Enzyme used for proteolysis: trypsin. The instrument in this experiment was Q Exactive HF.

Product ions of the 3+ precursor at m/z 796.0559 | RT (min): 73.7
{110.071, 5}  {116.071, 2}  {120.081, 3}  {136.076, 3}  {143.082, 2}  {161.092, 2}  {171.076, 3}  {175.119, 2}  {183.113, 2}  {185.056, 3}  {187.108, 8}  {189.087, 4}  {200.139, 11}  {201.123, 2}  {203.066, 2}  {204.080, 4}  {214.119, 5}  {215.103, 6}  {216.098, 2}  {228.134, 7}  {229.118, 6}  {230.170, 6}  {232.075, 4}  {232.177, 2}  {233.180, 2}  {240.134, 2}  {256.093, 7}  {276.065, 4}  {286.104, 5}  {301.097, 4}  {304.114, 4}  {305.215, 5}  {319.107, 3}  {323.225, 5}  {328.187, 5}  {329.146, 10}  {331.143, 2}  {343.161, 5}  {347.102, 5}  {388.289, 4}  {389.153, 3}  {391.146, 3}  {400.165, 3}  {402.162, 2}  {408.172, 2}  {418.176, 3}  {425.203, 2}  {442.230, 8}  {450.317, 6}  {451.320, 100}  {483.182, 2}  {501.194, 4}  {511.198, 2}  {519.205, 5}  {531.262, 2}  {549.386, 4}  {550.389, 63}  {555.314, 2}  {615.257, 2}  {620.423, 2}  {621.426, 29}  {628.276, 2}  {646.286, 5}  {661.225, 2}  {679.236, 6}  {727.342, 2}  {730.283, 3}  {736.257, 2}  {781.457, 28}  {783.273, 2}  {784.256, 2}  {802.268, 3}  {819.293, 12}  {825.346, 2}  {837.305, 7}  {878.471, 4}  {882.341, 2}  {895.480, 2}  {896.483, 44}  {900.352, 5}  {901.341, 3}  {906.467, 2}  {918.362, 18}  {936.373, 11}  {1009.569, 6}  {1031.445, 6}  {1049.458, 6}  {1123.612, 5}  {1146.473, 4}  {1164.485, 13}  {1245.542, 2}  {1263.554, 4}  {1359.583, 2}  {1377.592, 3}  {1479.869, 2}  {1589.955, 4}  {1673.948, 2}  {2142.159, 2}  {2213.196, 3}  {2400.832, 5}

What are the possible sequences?
STDSQC(+57.02)GTVIDVNIDC(+57.02)AVK(+304.21)
P(correct): 99%

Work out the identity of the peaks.
a2 161.092, b2-H2O 171.076, internal TV-H2O 183.113, internal DS-H2O 185.056, internal DV-CO 187.108, b2 189.087, internal NI-CO 200.139, internal TV 201.123, internal DS 203.066, internal C(+57.02)A-CO 204.080, internal VN 214.119, internal DV 215.103, internal SQ 216.098, internal NI 228.134, internal ID 229.118, internal C(+57.02)A 232.075, internal DC(+57.02) 276.065, b3-H2O 286.104, internal C(+57.02)GT-H2O 301.097, b3 304.114, intact tag 305.215, internal C(+57.02)GT 319.107, internal VID 328.187, internal DVN 329.146, internal C(+57.02)AV 331.143, internal NID 343.161, internal DC(+57.02)A 347.102, b4 391.146, internal C(+57.02)GTV 418.176, internal IDVN 442.230, y1 451.320, b5-H2O 501.194, b5 519.205, y2 550.389, y3 621.426, b6-H2O 661.225, b6 679.236, b7 736.257, y4 781.457, b8-H2O 819.293, b8 837.305, y5-H2O 878.471, y5 896.483, b9-H2O 918.362, b9 936.373, y6 1009.569, b10-H2O 1031.445, b10 1049.458, y7 1123.612, b11-H2O 1146.473, b11 1164.485, b12-H2O 1245.542, b12 1263.554, b13-H2O 1359.583, b13 1377.592

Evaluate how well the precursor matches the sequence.
The error is -0.8 ppm, given a calculated m/z of 796.0565.

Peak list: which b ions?
b2, b3, b4, b5, b6, b7, b8, b9, b10, b11, b12 and b13.